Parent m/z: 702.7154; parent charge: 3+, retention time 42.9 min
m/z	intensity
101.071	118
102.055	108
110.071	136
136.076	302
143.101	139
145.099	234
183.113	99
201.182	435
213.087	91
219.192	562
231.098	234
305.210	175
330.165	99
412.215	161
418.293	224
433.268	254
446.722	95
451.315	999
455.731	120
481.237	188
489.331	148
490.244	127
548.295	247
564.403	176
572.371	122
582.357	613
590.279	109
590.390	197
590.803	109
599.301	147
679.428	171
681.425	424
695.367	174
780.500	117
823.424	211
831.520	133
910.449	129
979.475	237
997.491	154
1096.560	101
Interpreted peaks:
Q immonium: 101.071
E immonium: 102.055
int(TE-H2O): 213.087
int(TE): 231.098
cleaved tag: 305.210
int(VTE): 330.165
b_1: 433.268
y_1: 451.315
b_2: 548.295
y_2: 582.357
y_3: 681.425
b_3: 695.367
y_4: 780.500
b_4: 823.424
b_5: 910.449
b_6-H2O: 979.475
b_6: 997.491
b_7: 1096.560
Sequences that fit:
1. (itraq8)-QDFQSSVTEVVMK(itraq8) | secure, 99%
Formula: C78[13C]14H152N22[15N]2O29S | Calculated monoisotopic mass: 2105.1288 Da | Precursor error: -2.1 ppm | Intensity explained: 52% | Species: Penaeus vannamei

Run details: organism=Penaeus vannamei. Shrimp (Penaeus vannamei) were injected with dsRNA against interferon regulatory factor (PvIRF) or control EGFP dsRNA, then infected with white spot syndrome virus 12 h later. Hepatopancreas was collected 12 h after infection, pooled into three subgroups per group, and profiled by iTRAQ quantitative proteomics. Experimental condition: material: hepatopancreas; treatment: white spot syndrome virus infection; time: 12 h post infection. Proteins were subjected to digestion with trypsin. Data acquired on Q Exactive HF.